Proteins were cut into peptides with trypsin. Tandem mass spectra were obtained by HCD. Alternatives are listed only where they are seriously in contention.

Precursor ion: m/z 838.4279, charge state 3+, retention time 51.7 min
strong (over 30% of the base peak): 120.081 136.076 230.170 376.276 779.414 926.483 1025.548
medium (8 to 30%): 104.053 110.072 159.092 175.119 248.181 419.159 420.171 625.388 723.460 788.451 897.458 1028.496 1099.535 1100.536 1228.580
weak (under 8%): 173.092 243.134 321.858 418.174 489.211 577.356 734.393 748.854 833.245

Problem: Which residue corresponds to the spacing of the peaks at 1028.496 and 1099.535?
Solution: The peaks are 71.039 apart, matching alanine (A) with residue mass 71.037.

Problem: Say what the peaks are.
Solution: 104.053 = immonium M, 120.081 = immonium F, 136.076 = immonium Y, 175.119 = y1, 230.170 = tag ion, 243.134 = internal LE, 577.356 = b3, 734.393 = y6, 779.414 = b5, 897.458 = y7, 926.483 = b6, 1025.548 = b7, 1028.496 = y8, 1099.535 = y9, 1100.536 = y9+i, 1228.580 = y10

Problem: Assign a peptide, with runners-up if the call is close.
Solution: [TMT6plex]-SIFSDFVFLEAMYNQGFIR
Certainty: confident

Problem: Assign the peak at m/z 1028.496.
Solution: For m/z 1028.496, the assignment is y8: the last 8 residues (MYNQGFIR), charge 1+.

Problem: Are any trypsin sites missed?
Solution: Zero.

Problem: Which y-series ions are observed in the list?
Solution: y1, y6, y7, y8, y9 and y10.